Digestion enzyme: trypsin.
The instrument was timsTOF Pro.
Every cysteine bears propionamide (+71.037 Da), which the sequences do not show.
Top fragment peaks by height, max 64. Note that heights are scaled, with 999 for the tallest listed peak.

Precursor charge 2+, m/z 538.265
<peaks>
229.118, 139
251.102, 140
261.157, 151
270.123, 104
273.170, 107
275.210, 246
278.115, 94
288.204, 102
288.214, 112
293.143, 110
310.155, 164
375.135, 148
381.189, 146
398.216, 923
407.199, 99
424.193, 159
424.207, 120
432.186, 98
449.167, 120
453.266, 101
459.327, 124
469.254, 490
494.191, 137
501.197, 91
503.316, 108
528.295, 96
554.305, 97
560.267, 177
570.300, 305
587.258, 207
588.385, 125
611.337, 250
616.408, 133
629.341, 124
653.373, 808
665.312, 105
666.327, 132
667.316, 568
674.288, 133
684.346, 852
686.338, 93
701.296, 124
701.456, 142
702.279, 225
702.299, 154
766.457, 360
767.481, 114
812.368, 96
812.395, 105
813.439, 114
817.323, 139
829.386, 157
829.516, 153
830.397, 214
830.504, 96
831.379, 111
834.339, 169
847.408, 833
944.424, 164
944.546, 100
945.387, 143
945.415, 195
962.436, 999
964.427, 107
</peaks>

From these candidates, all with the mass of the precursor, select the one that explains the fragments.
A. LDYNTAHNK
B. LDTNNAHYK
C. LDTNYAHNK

A, peptide LDYNTAHNK.

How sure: confident, 99%
Fragment matches:
229.118	b(2)
261.157	y(2)
278.115	int. YN
310.155	int. TAH
381.189	y(3)-17
398.216	y(3)
424.193	int. NTAH
424.207	y(7)(2+)
469.254	y(4)
494.191	int. DYNT
570.300	y(5)
666.327	y(6)-18
667.316	y(6)-17
684.346	y(6)
847.408	y(7)
944.424	y(8)-18
945.415	y(8)-17
962.436	y(8)